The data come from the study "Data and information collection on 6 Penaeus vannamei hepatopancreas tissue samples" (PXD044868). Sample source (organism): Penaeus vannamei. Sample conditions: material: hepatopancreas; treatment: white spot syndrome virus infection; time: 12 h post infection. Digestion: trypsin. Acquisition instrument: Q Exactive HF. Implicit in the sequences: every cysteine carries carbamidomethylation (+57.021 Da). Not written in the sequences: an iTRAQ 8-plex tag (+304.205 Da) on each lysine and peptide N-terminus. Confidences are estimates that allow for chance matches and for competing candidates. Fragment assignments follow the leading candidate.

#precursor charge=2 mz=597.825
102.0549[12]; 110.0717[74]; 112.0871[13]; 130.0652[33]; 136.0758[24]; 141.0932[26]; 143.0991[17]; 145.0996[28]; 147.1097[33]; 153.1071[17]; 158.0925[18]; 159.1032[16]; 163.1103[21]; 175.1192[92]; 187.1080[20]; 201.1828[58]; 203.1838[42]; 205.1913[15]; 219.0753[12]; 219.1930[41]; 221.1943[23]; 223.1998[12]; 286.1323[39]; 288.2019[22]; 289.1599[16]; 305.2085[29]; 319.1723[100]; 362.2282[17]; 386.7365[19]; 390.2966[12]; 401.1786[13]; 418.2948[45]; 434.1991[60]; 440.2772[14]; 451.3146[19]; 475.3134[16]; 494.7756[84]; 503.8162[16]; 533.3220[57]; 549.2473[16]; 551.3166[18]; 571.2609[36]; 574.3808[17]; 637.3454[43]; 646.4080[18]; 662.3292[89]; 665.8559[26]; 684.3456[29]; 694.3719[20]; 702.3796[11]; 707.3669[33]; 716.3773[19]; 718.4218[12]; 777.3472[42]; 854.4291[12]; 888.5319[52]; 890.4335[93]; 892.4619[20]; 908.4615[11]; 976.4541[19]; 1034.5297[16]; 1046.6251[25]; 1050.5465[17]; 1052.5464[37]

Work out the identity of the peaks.
102.05 Imm-E, 112.09 Imm-R-NH3, 158.09 y1-NH3, 175.12 y1, 390.30 a1, 401.18 y3-NH3, 418.29 b1, 533.32 b2, 549.25 y4, 646.41 b3, 662.33 y5, 777.35 y6

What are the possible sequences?
IDIMNER (0.85)

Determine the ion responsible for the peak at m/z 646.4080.
The peak at m/z 646.4080 is b3: the first 3 residues (IDI), charge 1+.

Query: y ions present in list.
y1, y4, y5 and y6.

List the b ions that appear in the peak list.
b1, b2 and b3.

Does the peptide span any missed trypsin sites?
No site was missed.